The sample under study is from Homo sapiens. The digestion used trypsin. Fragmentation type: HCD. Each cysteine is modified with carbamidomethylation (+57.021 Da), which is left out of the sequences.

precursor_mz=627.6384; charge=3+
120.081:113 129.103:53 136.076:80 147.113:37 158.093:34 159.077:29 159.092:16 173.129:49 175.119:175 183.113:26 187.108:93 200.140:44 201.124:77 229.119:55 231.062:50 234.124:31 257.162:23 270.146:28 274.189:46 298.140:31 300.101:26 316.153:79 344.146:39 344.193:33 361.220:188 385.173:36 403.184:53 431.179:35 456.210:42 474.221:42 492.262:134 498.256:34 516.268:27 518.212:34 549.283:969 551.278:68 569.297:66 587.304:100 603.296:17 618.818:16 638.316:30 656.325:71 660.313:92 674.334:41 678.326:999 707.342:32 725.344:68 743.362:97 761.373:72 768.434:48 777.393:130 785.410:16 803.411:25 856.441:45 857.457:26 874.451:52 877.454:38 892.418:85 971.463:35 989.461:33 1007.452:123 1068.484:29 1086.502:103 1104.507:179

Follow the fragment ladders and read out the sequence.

A precursor at m/z 627.6384 with charge 3+ means a neutral mass of 1879.893 Da.

The y-ion series, read from the C-terminus, with a start of 19.018 (water plus a proton):
y1 175.119: +156.101 = R
y2 274.189: +99.070 = V
y3 361.220: +87.031 = S
y4 492.262: +131.042 = M
y5 549.283: +57.021 = G
y6 678.326: +129.043 = E
y7 777.393: +99.067 = V
y8 892.418: +115.025 = D
y9 1007.452: +115.034 = D
Subtracting the last y ion from MH+: 873.45 = an unread stretch

From a start of one proton (1.007), the b ions read from the N-terminal end:
b2 159.077: +158.070 = a mass that would fit A + S, or G + T
b 474.221: +315.144 = an unread stretch
b 587.304: +113.083 = L/I
b 674.334: +87.030 = S
b 761.373: +87.039 = S
b 874.451: +113.078 = L/I
b 1104.507: +230.056 = a gap consistent with D + D

Sequence with mass gaps: <158.070><315.144>LSSLDDVEGMSVR. Read L as L or I.

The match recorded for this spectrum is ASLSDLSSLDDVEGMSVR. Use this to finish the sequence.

Gap 158.070 -> AS (158.069)
Gap 315.144 -> LSD (315.143)
The whole peptide comes to 1879.883 Da, against 1879.893 measured.

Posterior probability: 0.99
What each peak is:
678.326,y6
549.283,y5
361.220,y3
1104.507,b11
175.119,y1
492.262,y4
777.393,y7
1007.452,y9
1086.502,b11-H2O
587.304,b6
743.362,b8-H2O
187.108,int(SV)
660.313,y6-H2O
892.418,y8
316.153,int(LSD)
201.124,int(SL)
761.373,b8
656.325,b7-H2O
569.297,b6-H2O
229.119,int(DL)
403.184,int(SLSD)
874.451,b9
231.062,int(DD)
173.129,int(SL-CO)
274.189,y2
856.441,b9-H2O
474.221,b5
456.210,b5-H2O
674.334,b7
344.146,int(LDD)
971.463,b10-H2O
431.179,int(SLDD)
158.093,y1-NH3
344.193,y3-NH3
298.140,int(LSD-H2O)
159.077,b2
183.113,int(SL-H2O)
257.162,y2-NH3